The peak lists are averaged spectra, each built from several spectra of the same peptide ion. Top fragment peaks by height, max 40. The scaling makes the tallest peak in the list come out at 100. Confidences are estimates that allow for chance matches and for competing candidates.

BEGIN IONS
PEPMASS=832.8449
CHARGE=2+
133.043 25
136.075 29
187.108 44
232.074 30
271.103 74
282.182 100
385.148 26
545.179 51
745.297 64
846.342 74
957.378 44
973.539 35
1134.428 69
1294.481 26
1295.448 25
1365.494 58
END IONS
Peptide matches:
1. VSIAC[+57.0215]C[+57.0215]QTSLC[+57.0215]NHD (99%)
Explained intensity: 85%
Protein: Secreted Ly-6/uPAR domain-containing protein 2 (SLURP2, P0DP57)
Residues: 84-97
Taxon: Homo sapiens
Peak labels:
m/z 133.043: imm C(cam)
m/z 187.108: b2+
m/z 232.074: int AC[+57.0215]
m/z 271.103: y2+
m/z 282.182: b3-H2O+
m/z 385.148: y3+
m/z 545.179: y4+
m/z 745.297: y6+
m/z 846.342: y7+
m/z 957.378: y8-NH3+
m/z 1134.428: y9+
m/z 1365.494: y11+

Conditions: The specimen is from Homo sapiens. Ions fragmented via HCD.